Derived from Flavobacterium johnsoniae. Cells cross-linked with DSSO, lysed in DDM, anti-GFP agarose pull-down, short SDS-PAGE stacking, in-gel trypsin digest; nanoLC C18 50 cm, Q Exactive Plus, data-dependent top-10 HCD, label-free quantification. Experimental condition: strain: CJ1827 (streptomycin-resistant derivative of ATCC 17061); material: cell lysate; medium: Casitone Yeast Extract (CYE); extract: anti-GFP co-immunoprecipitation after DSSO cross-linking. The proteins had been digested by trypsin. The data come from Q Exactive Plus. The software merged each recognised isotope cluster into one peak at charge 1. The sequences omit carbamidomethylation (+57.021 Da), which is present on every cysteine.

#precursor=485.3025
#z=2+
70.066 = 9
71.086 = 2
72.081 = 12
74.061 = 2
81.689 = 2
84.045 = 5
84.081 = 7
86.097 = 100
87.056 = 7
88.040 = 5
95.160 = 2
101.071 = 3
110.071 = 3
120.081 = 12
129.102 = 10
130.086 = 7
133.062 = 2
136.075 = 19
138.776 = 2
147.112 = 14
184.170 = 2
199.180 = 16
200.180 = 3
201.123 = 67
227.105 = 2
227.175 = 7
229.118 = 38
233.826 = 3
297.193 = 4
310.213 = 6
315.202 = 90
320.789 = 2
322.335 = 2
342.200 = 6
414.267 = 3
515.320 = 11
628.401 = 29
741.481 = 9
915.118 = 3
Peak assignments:
- y1 +K, 147.112
- y3 +PA, 315.202
- y4 +V, 414.267
- y5 +T, 515.320
- y6 +I, 628.401
- y7 +I, 741.481
- b2 +DL, 229.118
- b3 +I, 342.200
- y1-H2O, 129.102
- y1-NH3, 130.086
- y3-H2O, 297.193
- a1, 88.040
- a2, 201.123
- LI-CO internal, 199.180
- LI internal, 227.175
- P immonium, 70.066
- V immonium, 72.081
- T immonium, 74.061
- K-NH3 immonium, 84.081
- L/I immonium, 86.097
Ranking:
1. DLIITVPAK, 99%
Modified residues: none | Chemical formula: C45H80N10O13 | Calculated monoisotopic mass: 968.5906 Da | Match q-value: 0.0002 | From protein: Uncharacterized protein (Fjoh_3953, A5FCV8)